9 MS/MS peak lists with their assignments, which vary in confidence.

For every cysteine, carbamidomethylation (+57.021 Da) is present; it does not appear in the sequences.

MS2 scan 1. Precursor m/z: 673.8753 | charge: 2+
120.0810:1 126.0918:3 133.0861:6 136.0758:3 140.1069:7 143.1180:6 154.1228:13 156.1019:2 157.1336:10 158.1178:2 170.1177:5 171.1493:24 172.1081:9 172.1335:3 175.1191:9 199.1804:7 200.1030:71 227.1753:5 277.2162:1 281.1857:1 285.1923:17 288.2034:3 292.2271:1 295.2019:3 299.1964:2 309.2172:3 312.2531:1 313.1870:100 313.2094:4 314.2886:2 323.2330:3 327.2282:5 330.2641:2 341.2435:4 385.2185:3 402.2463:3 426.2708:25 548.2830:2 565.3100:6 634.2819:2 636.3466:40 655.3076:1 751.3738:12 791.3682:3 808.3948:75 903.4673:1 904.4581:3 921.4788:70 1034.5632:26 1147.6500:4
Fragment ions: 175.1191 = y_1, 288.2034 = y_2, 402.2463 = y_3, 565.3100 = y_4, 636.3466 = y_5, 751.3738 = y_6, 808.3948 = y_7, 921.4788 = y_8, 1034.5632 = y_9, 1147.6500 = y_10, 200.1030 = b_2, 313.1870 = b_3, 426.2708 = b_4, 385.2185 = y_3-17, 548.2830 = y_4-17, 791.3682 = y_7-17, 903.4673 = y_8-18, 904.4581 = y_8-17, 172.1081 = a_2, 285.1923 = a_3, 199.1804 = internal LI-28, 227.1753 = internal LI, 136.0758 = immonium Y
Candidate: [+43.0058]-GVLILGDAYNLR [fairly high, 90%]
Mods: carbamylation on the N-terminus
Precursor error: +0.5 ppm
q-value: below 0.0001
Protein: Squalene monooxygenase (Sqle, P52019)

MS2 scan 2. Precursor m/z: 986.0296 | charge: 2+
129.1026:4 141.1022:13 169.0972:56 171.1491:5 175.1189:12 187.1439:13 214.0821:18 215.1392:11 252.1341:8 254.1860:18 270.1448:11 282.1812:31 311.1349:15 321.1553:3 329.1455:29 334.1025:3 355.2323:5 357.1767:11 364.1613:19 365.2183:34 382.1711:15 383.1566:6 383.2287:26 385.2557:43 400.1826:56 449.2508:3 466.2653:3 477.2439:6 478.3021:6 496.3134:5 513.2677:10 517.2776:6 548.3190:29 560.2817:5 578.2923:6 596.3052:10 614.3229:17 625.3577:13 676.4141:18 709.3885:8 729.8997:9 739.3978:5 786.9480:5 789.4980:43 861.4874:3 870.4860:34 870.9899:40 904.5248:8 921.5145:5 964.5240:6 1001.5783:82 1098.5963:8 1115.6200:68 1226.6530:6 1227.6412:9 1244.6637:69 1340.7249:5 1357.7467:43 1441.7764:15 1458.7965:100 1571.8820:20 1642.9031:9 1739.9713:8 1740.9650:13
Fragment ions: 175.1189 = y_1, 385.2557 = y_3, 548.3190 = y_4, 676.4141 = y_5, 789.4980 = y_6, 904.5248 = y_7, 1001.5783 = y_8, 1115.6200 = y_9, 1244.6637 = y_10, 1357.7467 = y_11, 1458.7965 = y_12, 729.8997 = y_12(2+), 1571.8820 = y_13, 1642.9031 = y_14, 1739.9713 = y_15, 870.4860 = y_15(2+), 329.1455 = b_3, 400.1826 = b_4, 513.2677 = b_5, 1098.5963 = y_9-17, 1226.6530 = y_10-18, 1227.6412 = y_10-17, 1340.7249 = y_11-17, 1441.7764 = y_12-17, 861.4874 = y_15-18(2+), 214.0821 = b_2-18, 311.1349 = b_3-18, 382.1711 = b_4-18, 596.3052 = b_6-18, 709.3885 = b_7-18, 141.1022 = internal PA-28, 169.0972 = internal PA, 187.1439 = internal IT-28, 215.1392 = internal IT, 252.1341 = internal TPA-18, 270.1448 = internal TPA, 282.1812 = internal PAI, 357.1767 = internal LEN, 383.2287 = internal TPAI, 496.3134 = internal PAITL, 625.3577 = internal PAITLE, 870.9899 = y_15(2+) 13C, 1740.9650 = y_15 13C
Candidate: [+43.0058]-STPAITLENPDIKYPLR [fairly high, 85%]
Mods: carbamylation on the N-terminus
Precursor error: -1.3 ppm
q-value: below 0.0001
Protein: NADH-cytochrome b5 reductase 3 (Cyb5r3, Q9DCN2)

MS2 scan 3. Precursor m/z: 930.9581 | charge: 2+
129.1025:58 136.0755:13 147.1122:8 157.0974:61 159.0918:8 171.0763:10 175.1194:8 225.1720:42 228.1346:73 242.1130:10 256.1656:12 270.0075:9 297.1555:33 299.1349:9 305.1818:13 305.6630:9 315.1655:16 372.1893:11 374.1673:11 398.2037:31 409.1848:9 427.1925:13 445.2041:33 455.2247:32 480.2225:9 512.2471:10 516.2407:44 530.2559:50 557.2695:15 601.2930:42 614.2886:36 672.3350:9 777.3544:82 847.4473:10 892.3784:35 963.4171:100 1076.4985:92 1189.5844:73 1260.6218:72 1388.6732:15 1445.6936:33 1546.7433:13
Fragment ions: 147.1122 = y_1, 305.1818 = y_3, 557.2695 = y_5, 614.2886 = y_6, 777.3544 = y_7, 892.3784 = y_8, 963.4171 = y_9, 1076.4985 = y_10, 1189.5844 = y_11, 1260.6218 = y_12, 1388.6732 = y_14, 1445.6936 = y_15, 1546.7433 = y_16, 157.0974 = b_1, 228.1346 = b_2, 315.1655 = b_3, 530.2559 = b_6, 601.2930 = b_7, 672.3350 = b_8, 297.1555 = b_3-18, 398.2037 = b_4-18, 455.2247 = b_5-18, 512.2471 = b_6-18, 129.1025 = a_1, 256.1656 = internal AAL, 136.0755 = immonium Y
Candidate: [+43.0058]-IASTGGAALIADYGHDGTK [fairly high, 90%]
Mods: carbamylation on the N-terminus
Precursor error: +0.2 ppm
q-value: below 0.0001
Protein: Protein arginine methyltransferase NDUFAF7, mitochondrial (Ndufaf7, Q9CWG8)

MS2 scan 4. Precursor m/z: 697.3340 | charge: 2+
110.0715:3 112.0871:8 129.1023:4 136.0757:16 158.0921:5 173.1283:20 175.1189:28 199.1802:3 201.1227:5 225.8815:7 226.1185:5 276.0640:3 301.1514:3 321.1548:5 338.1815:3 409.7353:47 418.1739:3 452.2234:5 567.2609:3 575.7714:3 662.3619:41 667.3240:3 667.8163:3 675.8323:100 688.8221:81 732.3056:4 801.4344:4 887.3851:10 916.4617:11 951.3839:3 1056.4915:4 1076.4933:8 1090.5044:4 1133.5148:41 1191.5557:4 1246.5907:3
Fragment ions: 175.1189 = y_1, 338.1815 = y_2, 452.2234 = y_3, 662.3619 = y_5, 409.7353 = y_6(2+), 575.7714 = y_9(2+), 301.1514 = b_3, 732.3056 = b_6, 1056.4915 = b_9, 158.0921 = y_1-17, 321.1548 = y_2-17, 801.4344 = y_6-17, 916.4617 = y_7-17, 1076.4933 = y_8-17, 1133.5148 = y_9-17, 567.2609 = y_9-17(2+), 1246.5907 = y_10-17, 226.1185 = b_2-18, 688.8221 = parent-17(2+), 276.0640 = internal CD, 112.0871 = immonium R-17, 136.0757 = immonium Y
Candidate: [+43.0058]-SIGCDRPINYR [fairly high, 90%]
Mods: carbamylation on the N-terminus
Precursor error: -2.4 ppm
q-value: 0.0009
Protein: Prostaglandin reductase-3 (Ptgr3, Q8BGC4)

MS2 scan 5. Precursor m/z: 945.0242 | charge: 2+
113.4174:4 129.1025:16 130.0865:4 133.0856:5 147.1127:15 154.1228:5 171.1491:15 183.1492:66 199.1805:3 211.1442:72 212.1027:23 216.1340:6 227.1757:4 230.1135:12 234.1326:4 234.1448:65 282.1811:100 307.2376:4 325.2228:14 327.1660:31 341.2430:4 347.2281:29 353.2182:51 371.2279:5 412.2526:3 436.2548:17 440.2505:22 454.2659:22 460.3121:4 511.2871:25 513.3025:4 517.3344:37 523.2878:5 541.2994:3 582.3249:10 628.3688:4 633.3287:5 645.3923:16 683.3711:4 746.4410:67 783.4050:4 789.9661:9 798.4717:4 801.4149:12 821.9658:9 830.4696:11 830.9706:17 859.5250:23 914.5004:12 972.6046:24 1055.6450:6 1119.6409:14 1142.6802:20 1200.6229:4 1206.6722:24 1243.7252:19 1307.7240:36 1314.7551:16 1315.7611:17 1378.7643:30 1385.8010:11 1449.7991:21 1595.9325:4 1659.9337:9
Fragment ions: 147.1127 = y_1, 234.1448 = y_2, 347.2281 = y_3, 460.3121 = y_4, 517.3344 = y_5, 645.3923 = y_6, 746.4410 = y_7, 859.5250 = y_8, 972.6046 = y_9, 1119.6409 = y_10, 1206.6722 = y_11, 1307.7240 = y_12, 1378.7643 = y_13, 1449.7991 = y_14, 1659.9337 = y_16, 830.4696 = y_16(2+), 230.1135 = b_2, 327.1660 = b_3, 440.2505 = b_4, 511.2871 = b_5, 582.3249 = b_6, 683.3711 = b_7, 129.1025 = y_1-18, 130.0865 = y_1-17, 216.1340 = y_2-18, 628.3688 = y_6-17, 1055.6450 = y_10-64, 1142.6802 = y_11-64, 1243.7252 = y_12-64, 1314.7551 = y_13-64, 1385.8010 = y_14-64, 1595.9325 = y_16-64, 798.4717 = y_16-64(2+), 212.1027 = b_2-18, 412.2526 = a_4, 183.1492 = internal PL-28, 199.1805 = internal LI-28, 211.1442 = internal PL, 227.1757 = internal LI, 282.1811 = internal PLA, 353.2182 = internal PLAA, 371.2279 = internal GLIS, 454.2659 = internal PLAAT, 541.2994 = internal PLAATS, 830.9706 = y_16(2+) 13C, 1315.7611 = y_13-64 13C
Candidate: [+43.0058]-SVPLAATSM[+15.9949]LITQGLISK [fairly high, 90%]
Mods: carbamylation on the N-terminus and oxidation on M9
Precursor error: -0.1 ppm
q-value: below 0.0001
Protein: OCIA domain-containing protein 1 (Ociad1, Q9CRD0)

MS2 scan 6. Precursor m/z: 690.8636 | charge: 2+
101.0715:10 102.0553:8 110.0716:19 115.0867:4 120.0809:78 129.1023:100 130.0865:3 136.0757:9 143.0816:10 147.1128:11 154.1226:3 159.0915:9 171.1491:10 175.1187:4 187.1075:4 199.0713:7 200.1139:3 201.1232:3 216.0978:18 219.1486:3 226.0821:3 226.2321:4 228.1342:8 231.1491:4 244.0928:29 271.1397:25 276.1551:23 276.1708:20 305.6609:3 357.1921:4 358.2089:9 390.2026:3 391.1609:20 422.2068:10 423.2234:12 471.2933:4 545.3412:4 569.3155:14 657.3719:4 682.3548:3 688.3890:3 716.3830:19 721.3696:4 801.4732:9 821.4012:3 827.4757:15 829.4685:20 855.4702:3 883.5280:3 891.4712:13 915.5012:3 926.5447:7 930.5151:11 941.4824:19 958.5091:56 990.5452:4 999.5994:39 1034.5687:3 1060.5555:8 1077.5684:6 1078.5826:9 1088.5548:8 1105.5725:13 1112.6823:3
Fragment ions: 276.1551 = y_2, 423.2234 = y_3, 200.1139 = b_1, 569.3155 = b_4, 716.3830 = b_5, 829.4685 = b_6, 958.5091 = b_7, 1105.5725 = b_8, 941.4824 = b_7-17, 1088.5548 = b_8-17, 688.3890 = a_5, 801.4732 = a_6, 930.5151 = a_7, 682.3548 = parent-17(2+), 390.2026 = internal FLE, 101.0715 = immonium Q, 102.0553 = immonium E, 120.0809 = immonium F
Candidate: [+43.0058]-RLQQFLEFKE [medium, 80%]

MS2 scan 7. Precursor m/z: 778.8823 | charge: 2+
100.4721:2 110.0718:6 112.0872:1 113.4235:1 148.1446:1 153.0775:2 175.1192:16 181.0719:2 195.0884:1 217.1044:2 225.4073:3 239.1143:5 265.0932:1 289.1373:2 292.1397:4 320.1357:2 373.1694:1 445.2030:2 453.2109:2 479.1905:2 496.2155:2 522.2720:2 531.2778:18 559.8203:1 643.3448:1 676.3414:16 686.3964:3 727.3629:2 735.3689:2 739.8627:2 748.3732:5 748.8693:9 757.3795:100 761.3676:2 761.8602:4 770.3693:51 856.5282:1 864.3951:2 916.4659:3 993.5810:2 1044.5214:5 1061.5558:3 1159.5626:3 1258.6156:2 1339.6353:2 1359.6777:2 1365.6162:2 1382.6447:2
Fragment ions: 175.1192 = y_1, 522.2720 = y_4, 676.3414 = y_6, 1061.5558 = y_9, 531.2778 = y_9(2+), 181.0719 = b_1, 496.2155 = b_4, 1382.6447 = b_12, 916.4659 = y_8-17, 1044.5214 = y_9-17, 1258.6156 = y_11-17, 1359.6777 = y_12-17, 864.3951 = b_7-17, 1365.6162 = b_12-17, 153.0775 = a_1, 770.3693 = parent-17(2+), 110.0718 = immonium H, 112.0872 = immonium R-17
Candidate: [+43.0058]-HTVDQTRPGAFER [low, 40%]

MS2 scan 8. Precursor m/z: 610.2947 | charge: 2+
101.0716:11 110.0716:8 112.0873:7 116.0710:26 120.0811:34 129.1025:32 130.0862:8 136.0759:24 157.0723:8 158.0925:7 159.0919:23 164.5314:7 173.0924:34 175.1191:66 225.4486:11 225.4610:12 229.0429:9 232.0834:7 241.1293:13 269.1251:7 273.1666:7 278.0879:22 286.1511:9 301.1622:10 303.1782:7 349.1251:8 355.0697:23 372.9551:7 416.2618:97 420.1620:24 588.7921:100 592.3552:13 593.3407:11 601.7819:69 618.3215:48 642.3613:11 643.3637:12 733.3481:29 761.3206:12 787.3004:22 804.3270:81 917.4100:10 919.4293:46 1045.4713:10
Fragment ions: 175.1191 = y_1, 303.1782 = y_2, 416.2618 = y_3, 618.3215 = y_5, 733.3481 = y_6, 919.4293 = y_7, 301.1622 = b_2, 804.3270 = b_6, 917.4100 = b_7, 1045.4713 = b_8, 158.0925 = y_1-17, 286.1511 = y_2-17, 787.3004 = b_6-17, 273.1666 = a_2, 601.7819 = parent-17(2+), 101.0716 = immonium Q, 112.0873 = immonium R-17, 159.0919 = immonium W
Candidate: [+43.0058]-TRWDSDLQR [fairly high, 85%]
Mods: carbamylation on the N-terminus
Precursor error: +0.6 ppm
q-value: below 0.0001
Protein: GPI-anchor transamidase component PIGT (Pigt, Q8BXQ2)

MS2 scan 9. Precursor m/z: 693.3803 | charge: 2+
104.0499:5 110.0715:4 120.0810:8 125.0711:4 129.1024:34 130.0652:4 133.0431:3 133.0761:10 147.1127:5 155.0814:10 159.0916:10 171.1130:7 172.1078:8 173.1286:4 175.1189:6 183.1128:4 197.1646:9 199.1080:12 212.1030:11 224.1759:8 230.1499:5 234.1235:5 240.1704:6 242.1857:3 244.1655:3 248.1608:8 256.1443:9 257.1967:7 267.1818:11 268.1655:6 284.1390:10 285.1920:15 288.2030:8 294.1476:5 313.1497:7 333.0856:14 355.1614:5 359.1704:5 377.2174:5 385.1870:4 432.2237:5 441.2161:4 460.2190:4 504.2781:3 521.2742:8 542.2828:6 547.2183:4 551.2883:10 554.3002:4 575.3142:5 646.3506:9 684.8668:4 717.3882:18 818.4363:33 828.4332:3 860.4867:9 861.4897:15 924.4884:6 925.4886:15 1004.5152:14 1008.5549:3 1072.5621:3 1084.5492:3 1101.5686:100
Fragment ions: 175.1189 = y_1, 288.2030 = y_2, 504.2781 = y_4, 575.3142 = y_5, 646.3506 = y_6, 717.3882 = y_7, 818.4363 = y_8, 1004.5152 = y_9, 1101.5686 = y_10, 551.2883 = y_10(2+), 172.1078 = b_1, 285.1920 = b_2, 1084.5492 = y_10-17, 542.2828 = y_10-18(2+), 267.1818 = b_2-18, 268.1655 = b_2-17, 257.1967 = a_2, 684.8668 = parent-17(2+), 256.1443 = internal PW-28, 284.1390 = internal PW, 359.1704 = internal WTA, 385.1870 = internal PWT, 159.0916 = immonium W
Candidate: [+43.0058]-KIPWTAAASELR [fairly high, 90%]
Mods: carbamylation on the N-terminus
Precursor error: -0.2 ppm
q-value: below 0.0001
Protein: SRA stem-loop-interacting RNA-binding protein, mitochondrial (Slirp, Q9D8T7)

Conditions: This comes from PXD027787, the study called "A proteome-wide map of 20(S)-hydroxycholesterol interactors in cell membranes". Sample organism: Mus musculus. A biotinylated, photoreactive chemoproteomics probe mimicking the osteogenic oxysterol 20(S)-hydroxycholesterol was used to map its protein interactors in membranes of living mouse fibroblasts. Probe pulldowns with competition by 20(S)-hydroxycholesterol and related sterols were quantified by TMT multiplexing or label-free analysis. Conditions of this sample: strain: NIH3T3; material: cell lysate; extract: biotinylated 20(S)-hydroxycholesterol probe pulldown. The peptides result from digestion with trypsin. The spectra were recorded with HCD fragmentation.